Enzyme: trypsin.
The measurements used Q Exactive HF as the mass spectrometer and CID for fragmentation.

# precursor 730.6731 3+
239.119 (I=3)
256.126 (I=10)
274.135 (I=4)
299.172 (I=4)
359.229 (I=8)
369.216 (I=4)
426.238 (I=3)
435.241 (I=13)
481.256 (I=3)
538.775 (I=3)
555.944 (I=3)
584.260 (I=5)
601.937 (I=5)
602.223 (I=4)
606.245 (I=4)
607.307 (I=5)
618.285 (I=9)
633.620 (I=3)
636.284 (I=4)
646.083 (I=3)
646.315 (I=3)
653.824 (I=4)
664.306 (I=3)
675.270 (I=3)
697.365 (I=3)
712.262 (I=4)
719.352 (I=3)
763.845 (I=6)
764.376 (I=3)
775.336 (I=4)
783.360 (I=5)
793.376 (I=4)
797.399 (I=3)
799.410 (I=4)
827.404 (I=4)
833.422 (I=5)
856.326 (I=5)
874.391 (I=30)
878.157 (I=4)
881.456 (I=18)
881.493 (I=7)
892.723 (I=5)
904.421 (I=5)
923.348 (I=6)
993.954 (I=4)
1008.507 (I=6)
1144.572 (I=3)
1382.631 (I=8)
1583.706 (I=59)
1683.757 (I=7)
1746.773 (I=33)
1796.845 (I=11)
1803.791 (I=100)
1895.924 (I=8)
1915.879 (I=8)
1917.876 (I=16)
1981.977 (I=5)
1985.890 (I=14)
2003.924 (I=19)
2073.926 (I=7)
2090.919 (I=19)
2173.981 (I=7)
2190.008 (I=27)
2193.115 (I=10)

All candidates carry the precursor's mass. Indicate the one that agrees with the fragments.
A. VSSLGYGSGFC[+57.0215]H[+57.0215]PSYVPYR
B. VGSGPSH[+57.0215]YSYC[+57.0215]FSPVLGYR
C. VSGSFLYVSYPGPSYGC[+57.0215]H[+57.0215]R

A, peptide VSSLGYGSGFC[+57.0215]H[+57.0215]PSYVPYR. A count of matched b and y ions gives 13 for A, 1 for B and 2 for C.

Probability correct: 90%
Labelled peaks: 1803.79 [y(15)] | 1583.71 [y(13)] | 1746.77 [y(14)] | 2190.01 [p] | 2090.92 [y(18)] | 2003.92 [y(17)] | 881.46 [y(7)] | 1985.89 [y(17)-H2O] | 435.24 [y(3)] | 256.13 [b(3)-H2O] | 618.29 [y(9)^2] | 1382.63 [y(10)] | 2073.93 [y(18)-NH3] | 763.85 [y(12)^2] | 607.31 [b(6)] | 783.36 [y(13)-H2O^2] | 369.22 [b(4)-H2O] | 274.14 [b(3)] | 993.95 [y(17)-NH3^2] | 697.37 [y(5)] | 646.32 [b(7)-H2O] | 426.24 [b(5)-H2O]